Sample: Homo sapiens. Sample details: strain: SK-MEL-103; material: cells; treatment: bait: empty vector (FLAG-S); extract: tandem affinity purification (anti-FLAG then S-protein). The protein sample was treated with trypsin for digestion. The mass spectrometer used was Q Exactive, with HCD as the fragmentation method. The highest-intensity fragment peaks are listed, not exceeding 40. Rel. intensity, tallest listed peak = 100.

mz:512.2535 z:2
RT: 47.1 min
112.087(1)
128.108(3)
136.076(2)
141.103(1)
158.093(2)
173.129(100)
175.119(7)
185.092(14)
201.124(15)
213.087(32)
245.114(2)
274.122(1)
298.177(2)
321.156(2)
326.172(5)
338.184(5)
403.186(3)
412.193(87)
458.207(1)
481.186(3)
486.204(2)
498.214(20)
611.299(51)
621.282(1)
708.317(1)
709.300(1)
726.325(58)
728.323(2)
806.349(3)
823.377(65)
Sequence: SLPDIC(cam)YR
Match probability: 0.99
Calculated monoisotopic mass: 1022.4855 Da | Source protein: CCHC-type zinc finger nucleic acid binding protein (CNBP, P62633) | Taxon: Homo sapiens | Neutral mass: 1022.492 Da | Cleavage: one end was not made by the enzyme | Order not fixed by the main ion series: S1-L2
Identified fragments:
m/z 112.087: immonium R-17
m/z 136.076: immonium Y
m/z 158.093: y1-17
m/z 173.129: a2
m/z 175.119: y1
m/z 185.092: internal PD-28
m/z 201.124: b2
m/z 213.087: internal PD
m/z 274.122: internal IC(cam)
m/z 298.177: b3
m/z 321.156: y2-17
m/z 326.172: internal LPD
m/z 338.184: y2
m/z 403.186: y6-18^2
m/z 412.193: y6^2
m/z 481.186: y3-17
m/z 486.204: internal PDIC(cam)
m/z 498.214: y3
m/z 611.299: y4
m/z 708.317: y5-18
m/z 709.300: y5-17
m/z 726.325: y5
m/z 806.349: y6-17
m/z 823.377: y6